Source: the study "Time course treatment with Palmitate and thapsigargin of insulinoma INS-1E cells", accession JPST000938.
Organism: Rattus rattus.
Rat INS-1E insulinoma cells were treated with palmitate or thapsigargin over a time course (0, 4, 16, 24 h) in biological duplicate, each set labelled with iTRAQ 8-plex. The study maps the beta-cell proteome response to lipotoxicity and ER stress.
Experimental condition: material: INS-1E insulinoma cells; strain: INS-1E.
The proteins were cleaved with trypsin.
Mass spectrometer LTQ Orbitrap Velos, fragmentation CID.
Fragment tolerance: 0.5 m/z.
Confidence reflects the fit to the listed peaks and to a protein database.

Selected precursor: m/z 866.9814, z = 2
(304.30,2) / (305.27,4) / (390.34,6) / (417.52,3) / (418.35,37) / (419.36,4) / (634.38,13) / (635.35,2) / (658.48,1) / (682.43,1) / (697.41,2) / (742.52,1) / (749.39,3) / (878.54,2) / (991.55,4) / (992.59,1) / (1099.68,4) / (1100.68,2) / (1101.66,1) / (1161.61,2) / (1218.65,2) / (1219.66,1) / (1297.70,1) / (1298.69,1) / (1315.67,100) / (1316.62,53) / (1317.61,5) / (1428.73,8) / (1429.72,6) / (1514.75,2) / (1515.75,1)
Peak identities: 390.34 -> a1, 418.35 -> b1, 419.36 -> b1 isotope, 634.38 -> y5, 635.35 -> y5 isotope, 742.52 -> b5, 749.39 -> y6, 991.55 -> y8, 992.59 -> y8 isotope, 1099.68 -> b8, 1100.68 -> b8 isotope, 1161.61 -> y10, 1218.65 -> y11, 1219.66 -> y11 isotope, 1297.70 -> y12-H2O, 1298.69 -> y12-NH3, 1315.67 -> y12, 1316.62 -> y12 isotope, 1428.73 -> b11-NH3, 1429.72 -> b11-NH3 isotope
Candidates: {"[iTRAQ8plex]-IPGGIIEDSC[Carbamidomethyl]VLR": "very high"}
PTMs: an iTRAQ 8-plex tag on the N-terminus and carbamidomethylation on C10
Formula: C68[13C]7H129N20[15N]O23S
Error: -0.8 ppm
Share of listed intensity explained: 91%
Cleavages seen: 6 of 12
From protein: T-complex protein 1 subunit gamma (Cct3, Q6P502)
Protein positions: 204-216
Order not fixed by the main ion series: G4-I5, I6-E7, S9-R13